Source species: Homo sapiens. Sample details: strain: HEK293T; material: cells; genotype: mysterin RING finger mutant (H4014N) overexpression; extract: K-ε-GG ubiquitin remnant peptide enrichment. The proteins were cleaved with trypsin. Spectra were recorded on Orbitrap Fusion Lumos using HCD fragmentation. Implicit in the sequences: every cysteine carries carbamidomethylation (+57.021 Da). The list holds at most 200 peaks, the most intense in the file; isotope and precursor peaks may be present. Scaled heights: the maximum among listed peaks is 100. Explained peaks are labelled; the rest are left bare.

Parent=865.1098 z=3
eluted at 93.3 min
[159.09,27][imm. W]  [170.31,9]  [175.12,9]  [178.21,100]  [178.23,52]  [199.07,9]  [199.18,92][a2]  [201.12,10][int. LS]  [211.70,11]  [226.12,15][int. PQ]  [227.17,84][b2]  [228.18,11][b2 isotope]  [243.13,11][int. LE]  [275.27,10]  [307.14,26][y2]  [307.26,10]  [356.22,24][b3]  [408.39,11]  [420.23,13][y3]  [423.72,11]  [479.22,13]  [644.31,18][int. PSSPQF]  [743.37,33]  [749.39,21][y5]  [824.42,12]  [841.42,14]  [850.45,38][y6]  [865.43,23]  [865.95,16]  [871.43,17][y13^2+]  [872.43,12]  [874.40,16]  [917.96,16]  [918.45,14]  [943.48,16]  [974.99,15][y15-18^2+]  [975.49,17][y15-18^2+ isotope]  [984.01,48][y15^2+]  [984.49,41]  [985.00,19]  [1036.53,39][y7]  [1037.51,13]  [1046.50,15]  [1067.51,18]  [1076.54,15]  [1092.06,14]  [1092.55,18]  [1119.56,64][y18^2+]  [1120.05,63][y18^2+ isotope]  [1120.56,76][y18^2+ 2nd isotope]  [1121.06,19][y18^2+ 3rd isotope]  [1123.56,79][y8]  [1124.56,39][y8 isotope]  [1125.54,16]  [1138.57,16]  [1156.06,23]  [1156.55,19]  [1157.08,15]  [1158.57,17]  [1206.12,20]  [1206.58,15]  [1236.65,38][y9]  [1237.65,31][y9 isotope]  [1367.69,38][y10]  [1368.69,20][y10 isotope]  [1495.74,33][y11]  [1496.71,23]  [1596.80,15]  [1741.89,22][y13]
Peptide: LLEPSSPQFVQMLSWTSK[+114.0429]ICK
Match probability: 99%
Competing matches: -
Formula: C116H185N29O34S2 | Theoretical neutral mass: 2592.3080 Da | Precursor mass error: -0.2 ppm | Matched intensity: 58% | From protein: Fanconi anemia group I protein (FANCI, Q9NVI1) | Taxon: Homo sapiens | Precursor neutral mass: 2592.308 Da